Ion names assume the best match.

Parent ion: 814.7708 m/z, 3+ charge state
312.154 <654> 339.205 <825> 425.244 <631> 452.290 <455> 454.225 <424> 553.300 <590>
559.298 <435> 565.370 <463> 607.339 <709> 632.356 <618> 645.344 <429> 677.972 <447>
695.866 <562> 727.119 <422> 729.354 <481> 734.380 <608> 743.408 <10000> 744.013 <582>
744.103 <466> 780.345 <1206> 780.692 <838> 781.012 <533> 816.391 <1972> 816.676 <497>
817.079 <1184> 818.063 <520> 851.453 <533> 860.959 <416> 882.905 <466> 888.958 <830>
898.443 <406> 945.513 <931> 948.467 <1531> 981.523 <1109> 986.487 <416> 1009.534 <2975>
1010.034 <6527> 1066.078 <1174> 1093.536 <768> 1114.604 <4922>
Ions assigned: y_5+ at 607.339; y_8+ at 948.467; y_11++ at 645.344; y_12++ at 695.866; y_15++ at 888.958; y_16++ at 945.513; y_18++ at 1009.534; y_19++ at 1066.078; y_20++ at 1114.604; b_3+ at 312.154; b_4+ at 425.244; b_6+ at 553.300; b_16++ at 860.959; y_13-H2O++ at 743.408; PIGA internal at 339.205; PIGAI internal at 452.290; PIGAII internal at 565.370; y_18++ isotope at 1010.034
Leading candidate: DVPIGAIIC[+57.0215]ITVGK[+57.0215]PEDIEAFK (speculative)
Precursor neutral mass: 2441.291 Da

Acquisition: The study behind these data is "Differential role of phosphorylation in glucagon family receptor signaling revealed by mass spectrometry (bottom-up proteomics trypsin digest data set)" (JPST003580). In terms of species, the sample is from Homo sapiens. Recorded for this sample: strain: FreeStyle 293-F; material: cells; treatment: vehicle (DMSO); time: 10 min. Proteins were subjected to digestion with trypsin.